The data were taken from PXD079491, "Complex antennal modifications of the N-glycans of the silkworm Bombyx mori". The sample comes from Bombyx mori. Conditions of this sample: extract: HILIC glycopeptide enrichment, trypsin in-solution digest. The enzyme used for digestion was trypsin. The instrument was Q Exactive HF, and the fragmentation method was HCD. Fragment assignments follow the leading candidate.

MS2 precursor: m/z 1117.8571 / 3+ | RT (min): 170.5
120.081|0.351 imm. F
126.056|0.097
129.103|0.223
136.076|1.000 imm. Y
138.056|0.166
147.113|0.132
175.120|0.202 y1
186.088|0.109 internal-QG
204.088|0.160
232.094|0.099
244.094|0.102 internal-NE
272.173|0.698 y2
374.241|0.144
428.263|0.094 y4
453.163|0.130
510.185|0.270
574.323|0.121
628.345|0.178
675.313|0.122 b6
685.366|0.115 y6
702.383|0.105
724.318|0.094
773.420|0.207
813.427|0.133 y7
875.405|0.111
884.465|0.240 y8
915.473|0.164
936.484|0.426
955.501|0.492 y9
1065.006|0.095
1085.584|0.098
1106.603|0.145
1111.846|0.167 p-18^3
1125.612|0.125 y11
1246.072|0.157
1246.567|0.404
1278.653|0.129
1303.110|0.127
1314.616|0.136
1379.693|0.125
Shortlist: {"FGNEINPDGSYTYFYETNNGIAAQEQGVPR": "90%"}
Chemical formula: C148H211N39O51
Precursor mass error: +11.3 ppm
Source protein: Larval cuticle protein LCP-22 (LCP22, O02388)
Taxon: Bombyx mori
Stretches of unproven order: F1-N6, P7-N19, G20-I21, E25-Q26, G27-V28